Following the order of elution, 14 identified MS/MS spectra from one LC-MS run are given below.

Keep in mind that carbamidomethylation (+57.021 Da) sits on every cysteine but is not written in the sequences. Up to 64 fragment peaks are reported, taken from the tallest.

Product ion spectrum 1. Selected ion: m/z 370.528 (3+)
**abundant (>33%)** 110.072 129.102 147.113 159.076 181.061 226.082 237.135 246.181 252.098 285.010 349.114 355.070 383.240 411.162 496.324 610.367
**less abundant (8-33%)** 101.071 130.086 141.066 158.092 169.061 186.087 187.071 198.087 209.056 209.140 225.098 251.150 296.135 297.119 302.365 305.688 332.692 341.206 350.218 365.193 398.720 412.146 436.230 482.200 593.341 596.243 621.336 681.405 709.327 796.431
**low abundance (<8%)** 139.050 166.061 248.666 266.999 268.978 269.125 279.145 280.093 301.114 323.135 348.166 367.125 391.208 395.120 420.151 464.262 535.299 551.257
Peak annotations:
  147.113 y1 +K
  246.181 y2 +V
  383.240 y3 +H
  496.324 y4 +L
  248.666 y4++
  610.367 y5 +N
  305.688 y5++
  681.405 y6 +A
  341.206 y6++
  796.431 y7 +D
  398.720 y7++
  129.102 y1-H2O
  130.086 y1-NH3
  593.341 y5-NH3
  332.692 y6-NH3++
  225.098 b2-H2O
  226.082 b2-NH3
  296.135 b3-H2O
  297.119 b3-NH3
  411.162 b4-H2O
  412.146 b4-NH3
  482.200 b5-H2O
  596.243 b6-H2O
  709.327 b7-H2O
  101.071 a1
  158.092 int(NA-CO)
  159.076 int(AD-CO)
  186.087 int(NA)
  187.071 int(AD)
  209.140 int(HV-CO)
  237.135 int(HV)
  251.150 int(LH)
  301.114 int(NAD)
  350.218 int(LHV)
  365.193 int(NLH)
  436.230 int(ANLH)
  464.262 int(NLHV)
  110.072 imm H
Suggested sequence: QNADANLHVK, 99%
Mods: none; Chemical formula: C46H76N16O16; Bond coverage: 7 of 9; Protein match: Uncharacterized protein (C3928_07205, A0A0C9MJM3); Position in protein: 58-67

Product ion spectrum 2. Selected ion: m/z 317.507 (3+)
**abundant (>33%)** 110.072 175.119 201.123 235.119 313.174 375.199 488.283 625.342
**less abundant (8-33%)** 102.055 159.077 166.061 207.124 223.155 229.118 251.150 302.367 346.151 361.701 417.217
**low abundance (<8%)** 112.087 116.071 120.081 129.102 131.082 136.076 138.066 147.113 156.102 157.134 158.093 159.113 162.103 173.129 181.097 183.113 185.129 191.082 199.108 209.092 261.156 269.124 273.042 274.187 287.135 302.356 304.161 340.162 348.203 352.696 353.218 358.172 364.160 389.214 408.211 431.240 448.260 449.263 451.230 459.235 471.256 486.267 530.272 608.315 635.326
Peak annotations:
  175.119 y1 +R
  304.161 y2 +E
  375.199 y3 +A
  488.283 y4 +L
  625.342 y5 +H
  313.174 y5++
  361.701 y6++ +P
  229.118 b2 +VE
  158.093 y1-NH3
  287.135 y2-NH3
  358.172 y3-NH3
  471.256 y4-NH3
  608.315 y5-NH3
  352.696 y6-H2O++
  417.217 y7-H2O++
  201.123 a2
  157.134 int(LA-CO)
  185.129 int(LA)
  207.124 int(PH-CO)
  223.155 int(HL-CO)
  235.119 int(PH)
  251.150 int(HL)
  346.151 int(EPH-H2O)
  348.203 int(PHL)
  364.160 int(EPH)
  451.230 int(HLAE)
  102.055 imm E
  110.072 imm H
  112.087 imm R-NH3
Suggested sequence: VEPHLAER, 99%
Mods: none; Chemical formula: C41H67N13O13; Bond coverage: 6 of 7

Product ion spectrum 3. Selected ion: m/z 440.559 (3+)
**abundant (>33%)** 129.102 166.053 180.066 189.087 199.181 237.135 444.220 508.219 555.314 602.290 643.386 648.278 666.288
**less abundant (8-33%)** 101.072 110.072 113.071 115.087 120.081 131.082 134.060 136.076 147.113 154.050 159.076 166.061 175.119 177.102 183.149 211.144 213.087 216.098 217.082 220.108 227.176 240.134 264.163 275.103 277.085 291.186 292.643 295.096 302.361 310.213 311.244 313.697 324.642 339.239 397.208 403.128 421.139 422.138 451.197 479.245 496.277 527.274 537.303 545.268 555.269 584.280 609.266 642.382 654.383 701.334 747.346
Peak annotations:
  175.119 y1 +R
  451.197 y3 +M[Oxidation]E
  508.219 y4 +G
  609.266 y5 +T
  666.288 y6 +G
  217.082 b2 +SE
  555.314 b5 +KPL
  654.383 b6 +V
  444.220 y4-CH4SO
  545.268 y5-CH4SO
  602.290 y6-CH4SO
  648.278 y6-H2O
  324.642 y6-H2O++
  747.346 y7-H2O
  479.245 y9-H2O++
  537.303 b5-H2O
  189.087 a2
  216.098 int(GTG)
  310.213 int(PLV)
  339.239 int(KPL)
Suggested sequence: SEKPLVGTGM[Oxidation]ER, 99%
Mods: oxidation on M10; Chemical formula: C54H94N16O20S; Bond coverage: 7 of 11; Protein match: DNA-directed RNA polymerase subunit beta (rpoB, O86094); Position in protein: 710-721

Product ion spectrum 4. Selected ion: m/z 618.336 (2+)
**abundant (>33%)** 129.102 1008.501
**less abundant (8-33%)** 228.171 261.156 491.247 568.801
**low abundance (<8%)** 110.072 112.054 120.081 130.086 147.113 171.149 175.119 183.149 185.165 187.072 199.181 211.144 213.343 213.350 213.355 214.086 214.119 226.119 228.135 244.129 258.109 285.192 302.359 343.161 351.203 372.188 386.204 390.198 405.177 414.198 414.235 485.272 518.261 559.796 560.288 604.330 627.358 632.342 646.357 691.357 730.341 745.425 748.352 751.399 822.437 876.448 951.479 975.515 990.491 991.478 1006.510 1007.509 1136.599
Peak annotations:
  147.113 y1 +K
  261.156 y2 +N
  390.198 y3 +E
  491.247 y4 +T
  604.330 y5 +L
  751.399 y6 +F
  822.437 y7 +A
  951.479 y8 +E
  1008.501 y9 +G
  1136.599 y10 +K
  568.801 y10++
  228.171 b2 +VK
  285.192 b3 +G
  414.235 b4 +E
  485.272 b5 +A
  632.342 b6 +F
  745.425 b7 +L
  975.515 b9 +TE
  129.102 y1-H2O
  130.086 y1-NH3
  244.129 y2-NH3
  372.188 y3-H2O
  990.491 y9-H2O
  991.478 y9-NH3
  559.796 y10-H2O++
  560.288 y10-NH3++
  211.144 b2-NH3
  187.072 int(GE)
  258.109 int(GEA)
  386.204 int(KGEA)
  405.177 int(GEAF)
  120.081 imm F
Suggested sequence: VKGEAFLTENK, 99%
Mods: none; Chemical formula: C55H90N14O18; Bond coverage: 10 of 10

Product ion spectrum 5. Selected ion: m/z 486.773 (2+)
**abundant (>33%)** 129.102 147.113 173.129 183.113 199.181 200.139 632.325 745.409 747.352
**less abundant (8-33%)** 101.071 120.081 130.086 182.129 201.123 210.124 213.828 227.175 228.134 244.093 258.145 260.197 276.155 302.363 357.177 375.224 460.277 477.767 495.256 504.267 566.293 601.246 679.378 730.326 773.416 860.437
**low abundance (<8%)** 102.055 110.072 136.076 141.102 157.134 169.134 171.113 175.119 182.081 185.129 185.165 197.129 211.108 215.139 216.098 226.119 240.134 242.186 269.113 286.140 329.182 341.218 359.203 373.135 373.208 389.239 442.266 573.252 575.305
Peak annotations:
  147.113 y1 +K
  276.155 y2 +E
  389.239 y3 +I
  460.277 y4 +A
  575.305 y5 +D
  632.325 y6 +G
  745.409 y7 +I
  373.208 y7++
  228.134 b2 +QV
  341.218 b3 +I
  129.102 y1-H2O
  130.086 y1-NH3
  258.145 y2-H2O
  442.266 y4-H2O
  210.124 b2-H2O
  211.108 b2-NH3
  495.256 b5-H2O
  566.293 b6-H2O
  679.378 b7-H2O
  101.071 a1
  200.139 a2
  477.767 prec-H2O++
  244.093 int(GDA)
  286.140 int(IGD)
  357.177 int(IGDA)
  102.055 imm E
Suggested sequence: QVIGDAIEK, 99%
Mods: none; Chemical formula: C42H73N11O15; Bond coverage: 7 of 8; Protein match: Pyruvate dehydrogenase E1 component subunit alpha (lpg1558, Q5ZV82); Position in protein: 239-247
Likely also present: LINEEDIK, 2+, precursor 487.27. Ions: b2 227.175, y2 260.197, y3 375.224, y4 504.267, y6 747.352, y7 860.437

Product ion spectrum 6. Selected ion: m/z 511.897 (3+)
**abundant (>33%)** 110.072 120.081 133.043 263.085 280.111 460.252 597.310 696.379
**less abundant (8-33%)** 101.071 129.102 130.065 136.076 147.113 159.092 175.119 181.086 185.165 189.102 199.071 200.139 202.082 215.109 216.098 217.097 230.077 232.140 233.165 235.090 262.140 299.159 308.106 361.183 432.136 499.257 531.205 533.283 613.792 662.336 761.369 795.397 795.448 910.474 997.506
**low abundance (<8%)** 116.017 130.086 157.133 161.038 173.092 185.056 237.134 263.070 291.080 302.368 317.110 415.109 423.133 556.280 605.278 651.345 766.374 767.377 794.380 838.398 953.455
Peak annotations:
  175.119 y1 +R
  232.140 y2 +G
  361.183 y3 +E
  460.252 y4 +V
  597.310 y5 +H
  299.159 y5++
  696.379 y6 +V
  795.448 y7 +V
  910.474 y8 +D
  997.506 y9 +S
  499.257 y9++
  556.280 y10++ +N
  613.792 y11++ +D
  308.106 b2 +CF
  423.133 b3 +D
  605.278 y11-NH3++
  133.043 a1
  280.111 a2
  202.082 int(NS)
  230.077 int(DN)
  237.134 int(VH)
  317.110 int(DNS)
  432.136 int(DNSD)
  110.072 imm H
  120.081 imm F
Suggested sequence: CFDNSDVVHVEGR, 99%
Mods: only the fixed ones; Chemical formula: C63H96N20O23S; Bond coverage: 11 of 12

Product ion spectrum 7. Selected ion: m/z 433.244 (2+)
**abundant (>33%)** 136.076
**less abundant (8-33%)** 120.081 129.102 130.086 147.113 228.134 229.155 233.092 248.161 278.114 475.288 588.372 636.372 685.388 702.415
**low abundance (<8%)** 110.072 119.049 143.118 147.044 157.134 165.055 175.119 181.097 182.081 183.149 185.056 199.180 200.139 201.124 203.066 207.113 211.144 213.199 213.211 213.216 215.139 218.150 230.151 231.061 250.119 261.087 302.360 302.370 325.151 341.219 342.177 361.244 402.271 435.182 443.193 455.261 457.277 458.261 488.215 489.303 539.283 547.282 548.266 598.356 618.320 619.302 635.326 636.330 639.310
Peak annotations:
  147.113 y1 +K
  248.161 y2 +T
  361.244 y3 +L
  475.288 y4 +N
  588.372 y5 +L
  702.415 y6 +N
  278.114 b2 +YN
  618.320 b5 +LNL
  129.102 y1-H2O
  130.086 y1-NH3
  230.151 y2-H2O
  457.277 y4-H2O
  458.261 y4-NH3
  685.388 y6-NH3
  261.087 b2-NH3
  488.215 b4-NH3
  250.119 a2
  200.139 int(NL-CO)
  215.139 int(LT)
  228.134 int(NL)
  341.219 int(LNL)
  342.177 int(NLN)
  455.261 int(NLNL)
  136.076 imm Y
Suggested sequence: YNLNLTK, 99%
Mods: none; Chemical formula: C39H64N10O12; Bond coverage: 6 of 6

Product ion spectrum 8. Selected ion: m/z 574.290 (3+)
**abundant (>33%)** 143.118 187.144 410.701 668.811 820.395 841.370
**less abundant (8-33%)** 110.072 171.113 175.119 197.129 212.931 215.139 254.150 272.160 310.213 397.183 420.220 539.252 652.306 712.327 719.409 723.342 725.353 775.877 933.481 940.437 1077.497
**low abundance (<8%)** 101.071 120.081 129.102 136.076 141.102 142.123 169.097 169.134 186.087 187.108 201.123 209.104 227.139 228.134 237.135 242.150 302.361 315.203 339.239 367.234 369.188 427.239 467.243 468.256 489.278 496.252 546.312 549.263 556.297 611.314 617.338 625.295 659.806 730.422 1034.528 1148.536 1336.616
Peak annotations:
  175.119 y1 +R
  420.220 y4 +SAS
  549.263 y5 +E
  712.327 y6 +Y
  841.370 y7 +E
  940.437 y8 +V
  1077.497 y9 +H
  539.252 y9++
  1148.536 y10 +A
  625.295 y11++ +T
  1336.616 y12 +S
  668.811 y12++
  725.353 y13++ +I
  775.877 y14++ +T
  171.113 b2 +GI
  272.160 b3 +T
  659.806 y12-H2O++
  254.150 b3-H2O
  367.234 b4-H2O
  143.118 a2
  187.144 int(IT-CO)
  197.129 int(IT-H2O)
  201.123 int(IS)
  209.104 int(AH)
  215.139 int(IT)
  237.135 int(HV)
  397.183 int(STAH)
  110.072 imm H
  136.076 imm Y
Suggested sequence: GITISTAHVEYESASR, 99%
Mods: none; Chemical formula: C73H117N21O27; Bond coverage: 12 of 15; Protein match: Elongation factor Tu (tuf1, Q5ZYP5); Position in protein: 60-75

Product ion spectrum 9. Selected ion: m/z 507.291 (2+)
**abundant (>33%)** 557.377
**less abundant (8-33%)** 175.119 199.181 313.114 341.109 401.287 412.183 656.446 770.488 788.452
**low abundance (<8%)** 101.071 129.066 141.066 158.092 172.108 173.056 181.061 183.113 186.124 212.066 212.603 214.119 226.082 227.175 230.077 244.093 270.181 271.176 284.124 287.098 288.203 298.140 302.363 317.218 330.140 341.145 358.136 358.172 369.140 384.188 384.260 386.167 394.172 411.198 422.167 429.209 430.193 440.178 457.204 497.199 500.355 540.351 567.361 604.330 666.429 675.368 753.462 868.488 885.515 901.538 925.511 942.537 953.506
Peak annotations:
  175.119 y1 +R
  288.203 y2 +L
  401.287 y3 +L
  500.355 y4 +V
  557.377 y5 +G
  656.446 y6 +V
  770.488 y7 +N
  885.515 y8 +D
  942.537 y9 +G
  129.066 b2 +AG
  244.093 b3 +D
  358.136 b4 +N
  457.204 b5 +V
  158.092 y1-NH3
  271.176 y2-NH3
  384.260 y3-NH3
  540.351 y5-NH3
  753.462 y7-NH3
  868.488 y8-NH3
  925.511 y9-NH3
  226.082 b3-H2O
  341.109 b4-NH3
  440.178 b5-NH3
  497.199 b6-NH3
  101.071 a2
  330.140 a4
  429.209 a5
  173.056 int(GD)
  186.124 int(NV-CO)
  199.181 int(LL-CO)
  214.119 int(NV)
  227.175 int(LL)
  230.077 int(DN)
  270.181 int(GVL)
  287.098 int(GDN)
  386.167 int(GDNV)
Suggested sequence: AGDNVGVLLR, 99%
Mods: none; Chemical formula: C43H76N14O14; Bond coverage: 9 of 9; Protein match: Elongation factor Tu (tuf1, Q5ZYP5); Position in protein: 273-282

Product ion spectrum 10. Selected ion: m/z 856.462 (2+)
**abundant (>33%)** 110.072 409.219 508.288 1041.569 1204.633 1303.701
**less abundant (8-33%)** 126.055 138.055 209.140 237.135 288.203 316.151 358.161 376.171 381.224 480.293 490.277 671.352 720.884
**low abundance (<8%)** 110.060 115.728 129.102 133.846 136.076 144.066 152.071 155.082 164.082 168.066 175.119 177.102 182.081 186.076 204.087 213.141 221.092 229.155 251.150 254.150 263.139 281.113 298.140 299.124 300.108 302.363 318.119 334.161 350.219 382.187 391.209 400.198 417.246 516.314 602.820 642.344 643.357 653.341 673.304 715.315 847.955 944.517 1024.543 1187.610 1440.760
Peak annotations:
  175.119 y1 +R
  288.203 y2 +L
  417.246 y3 +E
  516.314 y4 +V
  944.517 y8
  1041.569 y9 +P
  1204.633 y10 +Y
  602.820 y10++
  1303.701 y11 +V
  1440.760 y12 +H
  720.884 y12++
  409.219 b4
  508.288 b5 +V
  671.352 b6 +Y
  1024.543 y9-NH3
  1187.610 y10-NH3
  254.150 b3-H2O
  391.209 b4-H2O
  490.277 b5-H2O
  653.341 b6-H2O
  381.224 a4
  480.293 a5
  643.357 a6
  847.955 prec-NH3++
  209.140 int(HV-CO)
  237.135 int(HV)
  251.150 int(IH)
  263.139 int(VY)
  350.219 int(IHV)
  400.198 int(HVY)
  110.072 imm H
  136.076 imm Y
Suggested sequence: ASIHVYPNSQVVELR, 99%
Mods: none; Chemical formula: C76H122N22O23; Bond coverage: 9 of 14

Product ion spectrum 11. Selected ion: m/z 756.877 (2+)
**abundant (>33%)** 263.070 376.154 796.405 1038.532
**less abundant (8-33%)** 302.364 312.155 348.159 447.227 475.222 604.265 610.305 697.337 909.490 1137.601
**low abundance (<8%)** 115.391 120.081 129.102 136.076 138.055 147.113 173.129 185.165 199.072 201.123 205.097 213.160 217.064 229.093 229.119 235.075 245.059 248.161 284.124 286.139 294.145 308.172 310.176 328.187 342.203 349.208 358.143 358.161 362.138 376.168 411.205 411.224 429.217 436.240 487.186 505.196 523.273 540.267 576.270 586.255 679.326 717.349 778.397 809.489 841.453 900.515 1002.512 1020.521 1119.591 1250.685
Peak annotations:
  147.113 y1 +K
  248.161 y2 +T
  349.208 y3 +T
  436.240 y4 +S
  523.273 y5 +S
  610.305 y6 +S
  697.337 y7 +S
  796.405 y8 +V
  909.490 y9 +I
  1038.532 y10 +E
  1137.601 y11 +V
  1250.685 y12 +L
  263.070 b2 +M[Oxidation]D
  376.154 b3 +L
  475.222 b4 +V
  604.265 b5 +E
  717.349 b6 +I
  129.102 y1-H2O
  679.326 y7-H2O
  778.397 y8-H2O
  1020.521 y10-H2O
  1119.591 y11-H2O
  199.072 b2-CH4SO
  245.059 b2-H2O
  312.155 b3-CH4SO
  358.143 b3-H2O
  411.224 b4-CH4SO
  540.267 b5-CH4SO
  586.255 b5-H2O
  235.075 a2
  348.159 a3
  447.227 a4
  576.270 a5
  185.165 int(LV-CO)
  201.123 int(DL-CO)
  213.160 int(LV)
  229.119 int(DL)
  328.187 int(DLV)
  342.203 int(LVE)
Suggested sequence: M[Oxidation]DLVEIVSSSSTTK, 99%
Mods: oxidation on M1; Chemical formula: C62H109N15O26S; Bond coverage: 12 of 13

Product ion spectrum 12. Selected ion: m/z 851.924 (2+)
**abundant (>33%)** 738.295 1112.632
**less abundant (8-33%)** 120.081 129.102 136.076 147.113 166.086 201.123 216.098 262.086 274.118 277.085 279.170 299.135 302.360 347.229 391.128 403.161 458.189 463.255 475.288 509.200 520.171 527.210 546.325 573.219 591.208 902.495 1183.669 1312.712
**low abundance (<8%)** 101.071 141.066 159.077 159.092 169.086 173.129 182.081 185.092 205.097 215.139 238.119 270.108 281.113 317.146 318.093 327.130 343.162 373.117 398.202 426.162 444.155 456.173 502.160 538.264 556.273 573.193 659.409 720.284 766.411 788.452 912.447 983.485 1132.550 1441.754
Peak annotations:
  147.113 y1 +K
  347.229 y3 +SI
  475.288 y4 +Q
  546.325 y5 +A
  659.409 y6 +L
  788.452 y7 +E
  902.495 y8 +N
  1112.632 y10 +PL
  1183.669 y11 +A
  1312.712 y12 +E
  1441.754 y13 +E
  262.086 b3 +GGM[Oxidation]
  391.128 b4 +E
  520.171 b5 +E
  591.208 b6 +A
  129.102 y1-H2O
  327.130 b4-CH4SO
  373.117 b4-H2O
  456.173 b5-CH4SO
  502.160 b5-H2O
  527.210 b6-CH4SO
  573.193 b6-H2O
  101.071 imm Q
Suggested sequence: GGM[Oxidation]EEAPLNELAQSIK, 99%
Mods: oxidation on M3; Chemical formula: C71H119N19O27S; Bond coverage: 11 of 15

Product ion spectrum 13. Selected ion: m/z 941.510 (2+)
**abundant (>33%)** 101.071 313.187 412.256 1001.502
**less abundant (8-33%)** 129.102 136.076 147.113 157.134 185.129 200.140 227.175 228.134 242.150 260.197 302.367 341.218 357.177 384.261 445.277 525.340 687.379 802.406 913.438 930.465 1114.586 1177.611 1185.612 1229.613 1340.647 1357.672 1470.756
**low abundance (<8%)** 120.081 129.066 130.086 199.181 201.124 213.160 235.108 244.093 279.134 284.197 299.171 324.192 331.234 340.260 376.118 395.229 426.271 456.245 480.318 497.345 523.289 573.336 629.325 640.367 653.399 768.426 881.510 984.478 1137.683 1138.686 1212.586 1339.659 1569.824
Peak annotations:
  147.113 y1 +K
  260.197 y2 +I
  331.234 y3 +A
  445.277 y4 +N
  573.336 y5 +Q
  687.379 y6 +N
  802.406 y7 +D
  930.465 y8 +Q
  1001.502 y9 +A
  1114.586 y10 +L
  1229.613 y11 +D
  1357.672 y12 +Q
  1470.756 y13 +L
  1569.824 y14 +V
  185.129 b2 +AL
  313.187 b3 +Q
  412.256 b4 +V
  525.340 b5 +L
  653.399 b6 +Q
  768.426 b7 +D
  881.510 b8 +L
  129.102 y1-H2O
  130.086 y1-NH3
  913.438 y8-NH3
  984.478 y9-NH3
  1212.586 y11-NH3
  1339.659 y12-H2O
  1340.647 y12-NH3
  395.229 b4-NH3
  157.134 a2
  384.261 a4
  497.345 a5
  200.140 int(QV-CO)
  213.160 int(VL)
  228.134 int(QV)
  242.150 int(LQ)
  244.093 int(QD)
  299.171 int(NAI)
  341.218 int(LQV)
  357.177 int(LQD)
  456.245 int(VLQD)
  101.071 imm Q
Suggested sequence: ALQVLQDLAQDNQNAIK, 99%
Mods: none; Chemical formula: C80H136N24O28; Bond coverage: 15 of 16

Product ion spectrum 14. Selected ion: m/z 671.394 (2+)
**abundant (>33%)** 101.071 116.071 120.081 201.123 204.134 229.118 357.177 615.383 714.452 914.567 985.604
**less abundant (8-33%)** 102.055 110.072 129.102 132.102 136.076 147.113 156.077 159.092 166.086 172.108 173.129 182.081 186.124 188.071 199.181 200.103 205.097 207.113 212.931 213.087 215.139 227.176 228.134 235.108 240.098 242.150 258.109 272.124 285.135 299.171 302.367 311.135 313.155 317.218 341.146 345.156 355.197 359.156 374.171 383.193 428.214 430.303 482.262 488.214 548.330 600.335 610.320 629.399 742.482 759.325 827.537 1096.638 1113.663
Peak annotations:
  147.113 y1 +K
  204.134 y2 +G
  317.218 y3 +L
  430.303 y4 +L
  615.383 y6 +GQ
  714.452 y7 +V
  827.537 y8 +L
  914.567 y9 +S
  985.604 y10 +A
  1113.663 y11 +Q
  229.118 b2 +VE
  357.177 b3 +Q
  428.214 b4 +A
  129.102 y1-H2O
  186.124 y2-H2O
  1096.638 y11-NH3
  548.330 y11-H2O++
  610.320 b6-H2O
  201.123 a2
  172.108 int(QA-CO)
  199.181 int(LL-CO)
  200.103 int(QA)
  227.176 int(LL)
  240.098 int(EQ-H2O)
  242.150 int(QL)
  258.109 int(EQ)
  299.171 int(GQL)
  101.071 imm Q
  102.055 imm E
Suggested sequence: VEQASLVGQLLGK, 99%
Mods: none; Chemical formula: C59H104N16O19; Bond coverage: 10 of 12; Protein match: Large ribosomal subunit protein uL18 (rplR, Q5ZYM7); Position in protein: 70-82

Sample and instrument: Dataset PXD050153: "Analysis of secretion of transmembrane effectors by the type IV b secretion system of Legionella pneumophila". Sample origin: Legionella pneumophila. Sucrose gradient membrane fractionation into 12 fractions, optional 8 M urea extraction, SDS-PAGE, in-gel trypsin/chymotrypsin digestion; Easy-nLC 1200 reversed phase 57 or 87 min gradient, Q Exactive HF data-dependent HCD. Proteolysis: trypsin. Fragmentation by HCD.